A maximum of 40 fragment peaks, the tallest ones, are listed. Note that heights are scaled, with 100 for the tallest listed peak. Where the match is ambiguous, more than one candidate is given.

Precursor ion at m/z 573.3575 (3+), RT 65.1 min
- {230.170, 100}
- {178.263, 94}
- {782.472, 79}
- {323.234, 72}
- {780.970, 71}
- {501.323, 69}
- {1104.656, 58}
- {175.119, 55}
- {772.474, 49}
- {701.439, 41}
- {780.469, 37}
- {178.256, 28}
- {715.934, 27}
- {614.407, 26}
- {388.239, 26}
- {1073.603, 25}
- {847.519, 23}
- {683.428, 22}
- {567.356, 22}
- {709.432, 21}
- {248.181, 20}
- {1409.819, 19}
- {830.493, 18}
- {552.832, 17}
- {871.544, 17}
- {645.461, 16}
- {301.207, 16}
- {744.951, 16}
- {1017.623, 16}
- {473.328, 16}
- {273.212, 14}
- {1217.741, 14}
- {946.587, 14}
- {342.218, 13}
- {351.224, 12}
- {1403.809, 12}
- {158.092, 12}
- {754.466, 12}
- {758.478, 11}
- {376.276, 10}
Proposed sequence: [+229.1629]-ASLISAVSDK[+229.1629]LR
Assignment confidence: 99%
Modified residues: a TMT 6/10/11-plex tag on the N-terminus and a TMT 6/10/11-plex tag on K10
Chemical formula: C70[13C]8H138N18[15N]2O22
Theoretical neutral mass: 1717.0504 Da
Precursor error: +0.2 ppm
Bond coverage: 10 of 11
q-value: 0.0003
Assigned peaks: [(230.170, "intact tag"), (323.234, "y3++"), (501.323, "b3"), (1104.656, "y8"), (175.119, "y1"), (772.474, "b6"), (701.439, "b5"), (715.934, "b10++"), (614.407, "b4"), (388.239, "b2"), (1073.603, "b9"), (847.519, "y5"), (683.428, "b5-H2O"), (567.356, "parent-H2O+++"), (709.432, "y11++"), (830.493, "y5-NH3"), (552.832, "y8++"), (871.544, "b7"), (645.461, "y3"), (301.207, "b1"), (1017.623, "y7"), (473.328, "a3"), (273.212, "a1"), (1217.741, "y9"), (946.587, "y6"), (158.092, "y1-NH3"), (754.466, "b6-H2O")]

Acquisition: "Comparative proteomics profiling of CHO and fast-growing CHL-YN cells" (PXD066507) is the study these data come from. Origin (species): Cricetulus griseus. The study compares the proteomes of antibody-producing Chinese hamster lung (CHL-YN) cells, antibody-producing CHO-K1 cells and Chinese hamster lung tissue. The aim is to find which features of the fast-growing CHL-YN host come from the tissue and which are unique to the cell line. Biological triplicates of each group were TMT10plex-labelled, pooled and fractionated into 24 fractions, so each run holds all groups. Digestion enzyme: trypsin. Setup: Orbitrap Fusion Lumos, HCD.